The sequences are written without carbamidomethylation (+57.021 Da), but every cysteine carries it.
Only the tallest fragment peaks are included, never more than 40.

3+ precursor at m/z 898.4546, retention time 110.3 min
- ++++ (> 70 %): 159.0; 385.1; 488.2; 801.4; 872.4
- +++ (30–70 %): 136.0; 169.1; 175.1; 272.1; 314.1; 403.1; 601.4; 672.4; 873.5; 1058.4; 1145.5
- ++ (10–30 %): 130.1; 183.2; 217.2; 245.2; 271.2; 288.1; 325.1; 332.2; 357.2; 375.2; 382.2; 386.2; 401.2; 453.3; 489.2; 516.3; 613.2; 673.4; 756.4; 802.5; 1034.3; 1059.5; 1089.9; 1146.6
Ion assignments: 175.1 y1 | 288.1 y2 | 401.2 y3 | 488.2 y4 | 601.4 y5 | 672.4 y6 | 801.4 y7 | 872.4 y8 | 1058.4 y9 | 1145.5 y10 | 1089.9 y19²⁺ | 332.2 b3 | 403.1 b4 | 516.3 b5 | 613.2 b6 | 271.2 y2-NH3 | 314.1 b3-H2O | 385.1 b4-H2O | 375.2 a4 | 136.0 immonium Y | 159.0 immonium W | 386.2 b4-H2O+i | 489.2 y4+i | 673.4 y6+i | 802.5 y7+i | 873.5 y8+i | 1059.5 y9+i | 1146.6 y10+i
Peptide: LMSAIPLNGVCDNYSWAEAISLLR
Confidence: high
Molecular formula: C119H189N31O36S2
Calculated mass: 2692.3353 Da
Share of listed intensity explained: 79%
Bond coverage: 14 of 23
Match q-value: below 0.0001
Neutral mass: 2692.342 Da

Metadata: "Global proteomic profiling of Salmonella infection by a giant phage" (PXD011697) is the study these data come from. The biological source of the sample is Salmonella phage SPN3US. Sample details: material: cells; medium: M9CA medium with glucose. Protease used: trypsin. The mass spectrometer was Orbitrap Fusion Lumos. Fragment masses are of low resolution, good to about 0.5 m/z.